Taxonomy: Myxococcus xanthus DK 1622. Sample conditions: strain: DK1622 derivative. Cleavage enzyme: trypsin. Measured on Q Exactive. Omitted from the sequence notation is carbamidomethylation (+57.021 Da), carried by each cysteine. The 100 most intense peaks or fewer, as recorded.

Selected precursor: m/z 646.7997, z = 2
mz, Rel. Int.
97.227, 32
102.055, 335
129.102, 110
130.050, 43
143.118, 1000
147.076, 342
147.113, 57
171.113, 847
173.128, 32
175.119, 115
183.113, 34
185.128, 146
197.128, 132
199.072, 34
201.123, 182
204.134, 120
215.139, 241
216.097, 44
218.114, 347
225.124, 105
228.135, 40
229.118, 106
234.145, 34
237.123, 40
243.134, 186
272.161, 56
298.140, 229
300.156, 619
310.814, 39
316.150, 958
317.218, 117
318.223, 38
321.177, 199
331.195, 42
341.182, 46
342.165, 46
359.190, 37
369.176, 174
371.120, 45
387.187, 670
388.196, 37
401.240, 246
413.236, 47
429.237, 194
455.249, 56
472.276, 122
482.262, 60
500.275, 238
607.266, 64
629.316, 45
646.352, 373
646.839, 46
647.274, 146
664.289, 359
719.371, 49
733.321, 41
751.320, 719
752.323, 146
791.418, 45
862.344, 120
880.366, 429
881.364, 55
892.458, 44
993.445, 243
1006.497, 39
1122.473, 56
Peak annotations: 147.113 y1 +K, 234.145 y2 +S, 321.177 y3 +S, 607.266 y6 +GND, 664.289 y7 +G, 751.320 y8 +S, 880.366 y9 +E, 993.445 y10 +L, 171.113 b2 +GL, 300.156 b3 +E, 413.236 b4 +L, 629.316 b6 +ES, 129.102 y1-H2O, 862.344 y9-H2O, 143.118 a2, 272.161 a3, 215.139 internal-LE-CO, 225.124 internal-LE-H2O, 243.134 internal-LE, 387.187 internal-LESG, 102.055 immonium E, 752.323 y8 isotope, 881.364 y9 isotope
Proposed peptide: GLELESGGNDSSK
ID confidence: 99%
Modifications: none
Formula: C51H85N15O24
Theoretical neutral mass: 1291.5892 Da
Intensity explained: 56%
Cleavages seen: 9 of 12
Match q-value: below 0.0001
Source protein: Serine/threonine protein kinase (MXAN_1896, Q1DB32)